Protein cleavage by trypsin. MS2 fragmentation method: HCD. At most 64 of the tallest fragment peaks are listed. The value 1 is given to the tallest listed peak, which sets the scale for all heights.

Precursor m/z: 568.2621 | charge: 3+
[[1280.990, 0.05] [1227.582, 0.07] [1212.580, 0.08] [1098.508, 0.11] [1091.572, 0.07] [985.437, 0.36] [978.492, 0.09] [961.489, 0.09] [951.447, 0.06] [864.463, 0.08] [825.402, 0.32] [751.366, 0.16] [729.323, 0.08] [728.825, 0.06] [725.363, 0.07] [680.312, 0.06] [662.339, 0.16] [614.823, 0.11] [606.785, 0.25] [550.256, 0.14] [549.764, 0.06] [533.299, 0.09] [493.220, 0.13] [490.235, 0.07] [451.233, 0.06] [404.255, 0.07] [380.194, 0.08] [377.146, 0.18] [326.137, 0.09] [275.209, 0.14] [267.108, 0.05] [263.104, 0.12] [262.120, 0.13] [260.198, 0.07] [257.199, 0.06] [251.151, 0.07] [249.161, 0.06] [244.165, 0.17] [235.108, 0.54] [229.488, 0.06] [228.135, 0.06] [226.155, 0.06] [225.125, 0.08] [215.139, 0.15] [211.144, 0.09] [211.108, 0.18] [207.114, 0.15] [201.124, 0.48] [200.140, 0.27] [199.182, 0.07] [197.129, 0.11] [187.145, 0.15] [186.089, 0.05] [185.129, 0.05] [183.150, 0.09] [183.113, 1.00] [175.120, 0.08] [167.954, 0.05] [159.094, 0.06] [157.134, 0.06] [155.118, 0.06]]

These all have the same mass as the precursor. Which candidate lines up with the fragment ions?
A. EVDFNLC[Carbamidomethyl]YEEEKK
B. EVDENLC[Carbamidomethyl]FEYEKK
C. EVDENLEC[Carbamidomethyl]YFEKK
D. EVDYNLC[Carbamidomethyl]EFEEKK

Answer A: EVDFNLC[Carbamidomethyl]YEEEKK. Series b and y, matched ions: 12 for A, 3 for B, 3 for C and 4 for D.

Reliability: 99%
Peak identities: a2 = 201.12, b2-H2O = 211.11, y2-H2O = 257.20, y2 = 275.21, b3-H2O = 326.14, internal DFN = 377.15, y3 = 404.26, internal DFNL = 490.24, y7²⁺ = 493.22, y4 = 533.30, y8²⁺ = 549.76, y9²⁺ = 606.79, y5 = 662.34, y10²⁺ = 680.31, y11-H2O²⁺ = 728.83, y11-NH3²⁺ = 729.32, y6 = 825.40, y7 = 985.44, y8 = 1098.51, y9 = 1212.58